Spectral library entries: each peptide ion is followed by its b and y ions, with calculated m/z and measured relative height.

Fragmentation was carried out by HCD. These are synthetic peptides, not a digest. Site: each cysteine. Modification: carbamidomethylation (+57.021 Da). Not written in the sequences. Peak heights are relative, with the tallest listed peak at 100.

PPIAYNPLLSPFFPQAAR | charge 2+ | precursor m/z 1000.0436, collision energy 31
175.119 8 y1+
195.113 8 b2+
246.156 4 y2+
308.197 32 b3+
317.193 3 y3+
379.234 47 b4+
445.252 6 y4+
542.297 61 b5+
542.305 61 y5+
656.340 51 b6+
672.377 7 y12++
689.373 6 y6+
753.393 3 b7+
866.477 8 b8+
933.494 47 y8+
951.517 7 y17++
979.561 13 b9+
1020.526 52 y9+
1066.593 8 b10+
1133.610 18 y10+
1246.694 10 y11+
1343.747 100 y12+
1457.783 33 b13+
1457.790 33 y13+
1620.853 13 y14+
1691.890 10 y15+
1804.974 2 y16+

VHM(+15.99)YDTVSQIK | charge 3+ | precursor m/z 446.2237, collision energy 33
147.113 14 y1+
237.135 30 b2+
260.197 31 y2+
287.682 1 y5++
331.634 5 b5++
382.158 5 b6++
384.170 27 b3+
388.255 4 y3+
475.287 100 y4+
547.233 12 b4+
574.356 23 y5+
662.260 14 b5+
675.404 11 y6+
763.308 11 b6+
790.430 1 y7+

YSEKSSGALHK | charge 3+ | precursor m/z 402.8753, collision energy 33
147.113 41 y1+
251.103 9 b2+
284.172 46 y2+
306.677 6 y6++
397.256 8 y3+
414.240 36 y8++
468.293 7 y4+
522.278 100 y10++
525.314 22 y5+
612.346 29 y6+
699.378 78 y7+
827.473 26 y8+

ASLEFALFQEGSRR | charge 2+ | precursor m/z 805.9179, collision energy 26
175.119 87 y1+
272.160 8 b3+
401.203 31 b4+
475.274 61 y4+
532.286 10 y9++
548.271 25 b5+
605.820 100 y10++
619.309 24 b6+
726.883 22 y12++
732.375 43 y6+
732.393 43 b7+
770.399 25 y13++
879.443 37 y7+
879.461 37 b8+
992.527 8 y8+
1136.562 8 b10+
1436.717 27 b13+

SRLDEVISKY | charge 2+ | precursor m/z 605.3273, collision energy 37
182.081 7 y1+
244.140 4 b2+
301.151 1 b5++
310.176 18 y2+
357.224 1 b3+
397.208 9 y3+
450.743 1 b8++
472.251 34 b4+
510.292 1 y4+
601.294 96 b5+
609.361 1 y5+
700.362 100 b6+
813.446 51 b7+
900.479 26 b8+
1028.573 6 b9+

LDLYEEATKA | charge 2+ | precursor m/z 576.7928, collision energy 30
218.150 25 y2+
229.118 91 b2+
319.198 22 y3+
342.202 34 b3+
390.235 15 y4+
406.195 12 y7++
462.737 10 y8++
519.277 34 y5+
532.269 27 b9++
648.320 75 y6+
811.383 100 y7+
924.467 71 y8+
1039.494 51 y9+

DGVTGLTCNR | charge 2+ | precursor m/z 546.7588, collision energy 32
173.056 9 b2+
175.119 3 y1+
272.124 15 b3+
289.162 3 y2+
332.166 3 y5++
373.172 8 b4+
411.200 4 y7++
430.193 2 b5+
449.193 11 y3+
543.277 1 b6+
550.240 42 y4+
663.324 17 y5+
720.346 68 y6+
804.356 5 b8+
821.393 100 y7+
920.462 1 y8+

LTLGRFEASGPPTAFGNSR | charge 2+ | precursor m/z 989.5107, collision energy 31
175.119 62 y1+
215.139 19 b2+
433.215 21 y4+
541.346 37 b5+
651.321 18 y6+
688.414 21 b6+
817.457 72 b7+
825.903 19 y16++
882.445 17 y17++
946.474 76 y9+
975.526 22 b9+
1003.496 52 y10+
1032.547 65 b10+
1090.528 58 y11+
1161.565 100 y12+
1290.607 30 y13+
1327.700 19 b13+
1398.738 27 b14+
1437.676 59 y14+
1545.806 19 b15+

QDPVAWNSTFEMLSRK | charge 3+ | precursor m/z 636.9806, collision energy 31
147.113 13 y1+
244.093 33 b2+
317.689 3 y5++
382.210 6 y6++
390.246 13 y3+
455.744 10 y7++
503.330 18 y4+
506.268 8 y8++
511.251 3 b5+
549.784 8 y9++
606.806 30 y10++
634.370 26 y5+
697.330 2 b6+
699.845 56 y11++
735.364 94 y12++
763.413 30 y6+
784.898 22 y13++
833.424 100 y14++
890.938 8 y15++
910.482 32 y7+
1011.529 17 y8+
1098.561 25 y9+
1212.604 16 y10+
1398.683 6 y11+
1469.721 7 y12+

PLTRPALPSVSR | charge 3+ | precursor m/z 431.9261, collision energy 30
175.119 8 y1+
211.144 5 b2+
234.650 2 b4++
262.151 4 y2+
273.156 35 y5++
283.176 2 b5++
312.192 1 b3+
318.695 19 b6++
329.698 1 y6++
375.237 9 b7++
413.743 2 y8++
423.763 1 b8++
448.251 35 y4+
467.279 1 b9++
468.293 5 b4+
491.793 3 y9++
542.317 73 y10++
545.304 73 y5+
598.859 100 y11++
636.383 32 b6+
658.388 1 y6+
729.425 1 y7+
749.467 25 b7+
826.478 16 y8+
933.552 1 b9+